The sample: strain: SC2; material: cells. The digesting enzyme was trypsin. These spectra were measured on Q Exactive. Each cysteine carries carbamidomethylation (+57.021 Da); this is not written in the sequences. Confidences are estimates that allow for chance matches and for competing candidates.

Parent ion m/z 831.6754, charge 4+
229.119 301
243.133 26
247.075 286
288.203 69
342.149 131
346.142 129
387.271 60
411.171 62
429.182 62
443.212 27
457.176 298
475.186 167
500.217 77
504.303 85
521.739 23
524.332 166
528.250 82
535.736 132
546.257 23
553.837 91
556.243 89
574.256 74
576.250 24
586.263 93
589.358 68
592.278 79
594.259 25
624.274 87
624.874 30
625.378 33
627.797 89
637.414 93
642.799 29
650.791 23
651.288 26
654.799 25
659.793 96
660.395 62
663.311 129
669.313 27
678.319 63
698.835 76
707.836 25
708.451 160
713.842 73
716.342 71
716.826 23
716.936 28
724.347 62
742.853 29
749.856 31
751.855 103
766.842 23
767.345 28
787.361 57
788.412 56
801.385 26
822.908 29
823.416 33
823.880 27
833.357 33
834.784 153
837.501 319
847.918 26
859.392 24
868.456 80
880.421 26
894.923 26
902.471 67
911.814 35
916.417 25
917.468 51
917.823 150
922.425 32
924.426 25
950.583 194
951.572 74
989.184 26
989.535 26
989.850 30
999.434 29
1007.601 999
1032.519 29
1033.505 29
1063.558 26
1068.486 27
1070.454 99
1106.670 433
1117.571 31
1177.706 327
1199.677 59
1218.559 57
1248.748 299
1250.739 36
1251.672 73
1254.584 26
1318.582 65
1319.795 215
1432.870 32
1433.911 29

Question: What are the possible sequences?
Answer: EVMDVFTPGSHGSTFGGNALAAAVGLEALHVIR
Probability: 99%

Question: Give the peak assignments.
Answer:
229.119,b2
243.133,int(LE)
247.075,int(MD)
288.203,y2
342.149,b3-H2O
346.142,int(VMD)
387.271,y3
457.176,b4-H2O
475.186,b4
504.303,y9²⁺
524.332,y4
546.257,a5
553.837,y10²⁺
556.243,b5-H2O
574.256,b5
589.358,y11²⁺
624.874,y12²⁺
625.378,y12²⁺ M+1
637.414,y5
660.395,y13²⁺
708.451,y6
716.936,y14²⁺
834.784,y26³⁺
837.501,y7
868.456,y27³⁺
950.583,y8
1007.601,y9
1032.519,y31³⁺
1106.670,y10
1177.706,y11
1248.748,y12
1251.672,y26²⁺
1319.795,y13
1432.870,y14

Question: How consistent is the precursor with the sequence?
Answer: Error in ppm: -1.3 (calculated m/z 831.6765).

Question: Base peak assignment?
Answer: The annotation at m/z 1007.601 is y9, which stands for the last 9 residues (GLEALHVIR), charge 1+.

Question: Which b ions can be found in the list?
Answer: b2, b4 and b5.